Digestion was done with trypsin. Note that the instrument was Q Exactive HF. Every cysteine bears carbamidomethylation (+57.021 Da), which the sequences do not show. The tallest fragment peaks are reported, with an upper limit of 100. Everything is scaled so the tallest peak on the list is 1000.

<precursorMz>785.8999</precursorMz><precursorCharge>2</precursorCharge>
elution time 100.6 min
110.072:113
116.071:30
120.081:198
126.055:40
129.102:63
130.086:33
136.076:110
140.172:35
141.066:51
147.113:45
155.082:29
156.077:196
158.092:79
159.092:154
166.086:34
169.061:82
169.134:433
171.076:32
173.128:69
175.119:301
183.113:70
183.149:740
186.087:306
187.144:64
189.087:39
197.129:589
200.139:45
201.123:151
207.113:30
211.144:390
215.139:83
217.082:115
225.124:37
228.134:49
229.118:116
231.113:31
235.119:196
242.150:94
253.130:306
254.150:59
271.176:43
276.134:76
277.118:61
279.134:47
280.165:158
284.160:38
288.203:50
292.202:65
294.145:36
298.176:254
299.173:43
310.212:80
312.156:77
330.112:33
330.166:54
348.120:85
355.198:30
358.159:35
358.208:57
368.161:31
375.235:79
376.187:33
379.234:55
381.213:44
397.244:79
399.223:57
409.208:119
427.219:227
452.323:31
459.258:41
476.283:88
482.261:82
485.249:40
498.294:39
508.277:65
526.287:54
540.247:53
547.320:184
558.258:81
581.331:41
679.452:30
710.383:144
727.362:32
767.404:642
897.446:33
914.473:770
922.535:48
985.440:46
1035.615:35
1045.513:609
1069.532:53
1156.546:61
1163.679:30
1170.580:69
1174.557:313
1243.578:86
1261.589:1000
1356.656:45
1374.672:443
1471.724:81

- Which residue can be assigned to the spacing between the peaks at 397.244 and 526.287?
  Delta = 129.043; match: glutamate (E) (residue mass 129.043).

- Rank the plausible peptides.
  VPLSEMFGYATSLR (confidence 0.99)

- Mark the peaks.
  120.081  immonium F
136.076  immonium Y
158.092  y1-NH3
169.134  a2
171.076  int(TS-H2O)
173.128  int(LS-CO)
175.119  y1
183.113  int(LS-H2O)
183.149  int(PL-CO)
189.087  int(TS)
197.129  b2
201.123  int(LS)
211.144  int(PL)
217.082  int(SE)
271.176  y2-NH3
280.165  int(PLS-H2O)
288.203  y2
292.202  b3-H2O
298.176  int(PLS)
310.212  b3
312.156  int(LSE-H2O)
330.112  int(SEM-H2O)
330.166  int(LSE)
348.120  int(SEM)
358.208  y3-NH3
368.161  int(FGY)
375.235  y3
379.234  b4-H2O
397.244  b4
427.219  int(PLSE)
459.258  y4-NH3
476.283  y4
498.294  a5
508.277  b5-H2O
526.287  b5
547.320  y5
558.258  int(PLSEM)
710.383  y6
727.362  y13-H2O++
767.404  y7
897.446  y8-NH3
914.473  y8
1045.513  y9
1156.546  y10-H2O
1174.557  y10
1243.578  y11-H2O
1261.589  y11
1356.656  y12-H2O
1374.672  y12
1471.724  y13

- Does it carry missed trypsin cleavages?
  Missed sites: 0.

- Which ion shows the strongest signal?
  The ion y11 accounts for m/z 1261.589: the last 11 residues (SEMFGYATSLR), charge 1+.

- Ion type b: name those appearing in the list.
  b2, b3, b4 and b5.